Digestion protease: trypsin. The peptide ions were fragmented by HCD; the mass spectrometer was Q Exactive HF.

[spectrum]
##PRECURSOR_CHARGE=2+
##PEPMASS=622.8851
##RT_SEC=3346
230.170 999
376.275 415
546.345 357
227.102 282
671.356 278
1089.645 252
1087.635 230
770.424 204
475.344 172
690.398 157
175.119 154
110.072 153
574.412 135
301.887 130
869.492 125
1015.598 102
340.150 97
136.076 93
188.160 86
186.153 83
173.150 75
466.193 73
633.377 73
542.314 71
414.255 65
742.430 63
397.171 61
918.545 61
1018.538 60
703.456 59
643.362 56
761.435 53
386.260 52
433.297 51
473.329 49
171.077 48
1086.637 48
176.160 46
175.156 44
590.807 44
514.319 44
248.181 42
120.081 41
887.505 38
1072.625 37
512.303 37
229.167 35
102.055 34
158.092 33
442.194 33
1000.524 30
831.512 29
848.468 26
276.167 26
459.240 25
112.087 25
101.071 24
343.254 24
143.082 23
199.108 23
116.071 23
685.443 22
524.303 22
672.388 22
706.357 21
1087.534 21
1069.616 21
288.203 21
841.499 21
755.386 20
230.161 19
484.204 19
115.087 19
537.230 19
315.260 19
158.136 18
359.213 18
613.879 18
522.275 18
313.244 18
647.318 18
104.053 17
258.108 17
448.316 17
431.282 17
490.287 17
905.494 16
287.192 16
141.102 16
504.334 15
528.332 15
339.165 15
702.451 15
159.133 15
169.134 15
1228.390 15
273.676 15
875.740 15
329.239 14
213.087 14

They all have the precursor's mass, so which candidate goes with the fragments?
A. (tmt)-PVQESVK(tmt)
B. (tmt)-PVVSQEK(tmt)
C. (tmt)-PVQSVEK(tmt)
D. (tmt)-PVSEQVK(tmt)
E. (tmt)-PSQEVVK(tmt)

Answer: E ((tmt)-PSQEVVK(tmt)). For the b and y ions, the match counts are 5 for A, 4 for B, 3 for C, 5 for D and 11 for E.

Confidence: 99%
Peaks accounted for: y1 (376.275); y2 (475.344); y3 (574.412); y4 (703.456); y5 (831.512); y6 (918.545); b2 (414.255); b3 (542.314); b4 (671.356); b5 (770.424); b6 (869.492); y4-H2O (685.443); b3-H2O (524.303); a2 (386.260); a3 (514.319); a4 (643.362); a5 (742.430); a6 (841.499); prec-H2O²⁺ (613.879); imm. Q (101.071); imm. E (102.055); tag ion (230.170)